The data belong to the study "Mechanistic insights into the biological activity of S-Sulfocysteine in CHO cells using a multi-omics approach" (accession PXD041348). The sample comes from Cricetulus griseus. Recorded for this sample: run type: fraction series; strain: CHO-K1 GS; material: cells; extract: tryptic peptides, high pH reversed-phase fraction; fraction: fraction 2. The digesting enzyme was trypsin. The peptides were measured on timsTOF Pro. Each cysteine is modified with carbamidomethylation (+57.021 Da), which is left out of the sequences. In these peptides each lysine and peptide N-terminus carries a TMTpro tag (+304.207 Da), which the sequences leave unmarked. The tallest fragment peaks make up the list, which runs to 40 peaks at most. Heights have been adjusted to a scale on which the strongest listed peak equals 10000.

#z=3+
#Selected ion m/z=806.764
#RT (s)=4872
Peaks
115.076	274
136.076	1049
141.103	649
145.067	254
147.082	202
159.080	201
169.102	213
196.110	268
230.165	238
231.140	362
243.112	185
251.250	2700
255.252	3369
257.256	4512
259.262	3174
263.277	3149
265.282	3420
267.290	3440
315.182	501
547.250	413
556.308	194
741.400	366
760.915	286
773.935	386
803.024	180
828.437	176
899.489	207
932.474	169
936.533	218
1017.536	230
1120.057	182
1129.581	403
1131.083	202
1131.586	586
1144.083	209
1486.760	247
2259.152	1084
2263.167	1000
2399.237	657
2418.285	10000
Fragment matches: y5 (547.250); y16 2+ (932.474); b4 (741.400); b5 (828.437); b6 (899.489); b13 2+ (936.533); parent (2418.285); immonium Y (136.076)
Likeliest peptide: SYVSSAPAGLSKDEDAGR
Est. probability: 90%
Explained intensity: 28%; Bond coverage: 5 of 17; Measured neutral mass: 2417.270 Da; Residues the ladder does not order: S1-Y2, V3-S4, P7-D13, E14-R18